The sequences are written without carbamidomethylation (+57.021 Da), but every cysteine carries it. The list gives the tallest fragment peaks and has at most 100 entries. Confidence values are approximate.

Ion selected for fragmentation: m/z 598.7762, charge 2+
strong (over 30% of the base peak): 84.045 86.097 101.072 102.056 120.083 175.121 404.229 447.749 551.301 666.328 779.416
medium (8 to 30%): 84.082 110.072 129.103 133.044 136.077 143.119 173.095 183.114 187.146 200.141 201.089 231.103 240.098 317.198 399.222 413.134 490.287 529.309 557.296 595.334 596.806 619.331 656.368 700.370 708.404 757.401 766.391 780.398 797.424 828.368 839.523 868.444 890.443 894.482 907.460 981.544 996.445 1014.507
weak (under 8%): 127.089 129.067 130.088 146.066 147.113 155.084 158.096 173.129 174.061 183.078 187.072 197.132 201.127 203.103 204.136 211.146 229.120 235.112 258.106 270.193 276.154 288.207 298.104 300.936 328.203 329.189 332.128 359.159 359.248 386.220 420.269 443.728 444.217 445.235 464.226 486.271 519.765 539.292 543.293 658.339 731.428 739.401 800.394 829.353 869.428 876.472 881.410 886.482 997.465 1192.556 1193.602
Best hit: EADDFEMAIR (probable)
Modifications: none | Molecular formula: C50H77N13O19S | Precursor mass error: +16.6 ppm | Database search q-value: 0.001 | Organism: Homo sapiens | Order not fixed by the main ion series: E1-A2
Fragment annotation:
m/z 175.121: y1 +R
m/z 288.207: y2 +I
m/z 359.248: y3 +A
m/z 490.287: y4 +M
m/z 619.331: y5 +E
m/z 766.391: y6 +F
m/z 881.410: y7 +D
m/z 996.445: y8 +D
m/z 201.089: b2 +EA
m/z 158.096: y1-NH3
m/z 270.193: y2-H2O
m/z 183.078: b2-H2O
m/z 298.104: b3-H2O
m/z 413.134: b4-H2O
m/z 102.056: a1
m/z 173.095: a2
m/z 332.128: int EMA
m/z 84.045: immonium E-H2O
m/z 86.097: immonium L/I
m/z 120.083: immonium F

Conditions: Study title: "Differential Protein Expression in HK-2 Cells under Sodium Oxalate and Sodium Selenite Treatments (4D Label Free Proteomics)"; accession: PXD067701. The sample was prepared from Homo sapiens. Recorded for this sample: strain: HK-2; material: cells. Proteins were subjected to digestion with trypsin. These are HCD spectra acquired on Q Exactive.